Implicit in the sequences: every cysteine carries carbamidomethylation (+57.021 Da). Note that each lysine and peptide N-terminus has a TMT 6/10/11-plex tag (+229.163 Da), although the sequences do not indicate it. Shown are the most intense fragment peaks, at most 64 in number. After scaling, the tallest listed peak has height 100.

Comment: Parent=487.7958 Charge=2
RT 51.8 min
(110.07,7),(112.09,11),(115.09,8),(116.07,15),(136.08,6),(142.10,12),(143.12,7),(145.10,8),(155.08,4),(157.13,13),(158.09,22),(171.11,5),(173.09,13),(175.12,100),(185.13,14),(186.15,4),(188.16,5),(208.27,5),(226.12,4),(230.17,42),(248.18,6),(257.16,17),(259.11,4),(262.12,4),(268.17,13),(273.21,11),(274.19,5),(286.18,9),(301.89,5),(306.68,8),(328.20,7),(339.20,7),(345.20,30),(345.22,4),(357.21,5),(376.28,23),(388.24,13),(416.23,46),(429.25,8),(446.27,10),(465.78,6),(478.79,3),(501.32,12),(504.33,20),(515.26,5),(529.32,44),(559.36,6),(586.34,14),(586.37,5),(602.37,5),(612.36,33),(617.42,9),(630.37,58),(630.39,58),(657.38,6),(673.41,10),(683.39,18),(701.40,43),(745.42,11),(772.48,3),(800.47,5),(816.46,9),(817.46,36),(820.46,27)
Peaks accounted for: R-NH3 immonium at 112.09; int AV-CO at 143.12; int TA-CO at 145.10; int TA-H2O at 155.08; int AI-CO at 157.13; y1-NH3 at 158.09; int AV at 171.11; int TA at 173.09; y1 at 175.12; int AI at 185.13; intact tag at 230.17; y2-NH3 at 257.16; int AIT-H2O at 268.17; y2 at 274.19; int AIT at 286.18; y3-NH3 at 328.20; b1 at 345.20; y3 at 345.22; int AITA at 357.21; a2 at 388.24; b2 at 416.23; y4-NH3 at 429.25; y4 at 446.27; parent-H2O^2+ at 478.79; a3 at 501.32; b3 at 529.32; y5 at 559.36; a4 at 602.37; b4-H2O at 612.36; b4 at 630.37; y6 at 630.39; a5 at 673.41; b5-H2O at 683.39; b5 at 701.40; a6 at 772.48; b6 at 800.47
Assignment: DAITAVR
Assignment confidence: 0.99
Other possibilities: n/a
Molecular formula: C39[13C]4H76N11[15N]O13; Monoisotopic mass: 973.5759 Da; Mass error: +1.1 ppm; Bonds covered: 6 of 6; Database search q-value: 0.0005; Protein match: Collagen alpha-3(VI) chain (Col6a3, E9PWQ3); Taxon: Mus musculus; Neutral mass: 973.577 Da; Stretches of unproven order: none

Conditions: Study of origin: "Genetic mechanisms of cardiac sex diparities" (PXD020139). The sample is from Mus musculus. Experimental condition: material: heart; mixed conditions: sexes and strains or genotypes in one TMT set; fraction: 3. Protease used: trypsin. MS instrument: Q Exactive HF | fragmentation: HCD.